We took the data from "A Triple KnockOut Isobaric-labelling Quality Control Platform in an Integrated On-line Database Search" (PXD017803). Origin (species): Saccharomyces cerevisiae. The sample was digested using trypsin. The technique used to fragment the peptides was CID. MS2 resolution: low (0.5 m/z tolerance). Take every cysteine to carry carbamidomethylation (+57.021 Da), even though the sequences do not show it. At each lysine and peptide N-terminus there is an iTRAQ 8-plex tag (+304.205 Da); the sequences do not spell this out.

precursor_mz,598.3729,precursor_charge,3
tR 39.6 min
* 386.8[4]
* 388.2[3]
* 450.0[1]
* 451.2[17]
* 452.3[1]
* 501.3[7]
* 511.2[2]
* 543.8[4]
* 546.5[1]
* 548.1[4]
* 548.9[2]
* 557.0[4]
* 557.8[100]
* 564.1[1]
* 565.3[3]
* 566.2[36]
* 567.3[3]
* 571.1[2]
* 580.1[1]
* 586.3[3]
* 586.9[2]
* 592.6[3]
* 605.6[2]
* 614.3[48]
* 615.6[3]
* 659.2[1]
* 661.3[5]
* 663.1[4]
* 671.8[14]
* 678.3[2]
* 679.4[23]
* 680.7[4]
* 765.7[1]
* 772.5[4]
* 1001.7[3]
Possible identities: {"IQLIDNLLDK": 0.99}
Modified residues: only the fixed ones
Mass error: +2.7 ppm
Matched intensity: 81%
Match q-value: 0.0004
Taxon: Saccharomyces cerevisiae
Matched peaks:
451.2	y1
452.3	y1 iso1
501.3	b6++
557.8	b7++
566.2	y2
567.3	y2 iso1
614.3	b8++
661.3	y3-H2O
671.8	b9++
679.4	y3
772.5	b4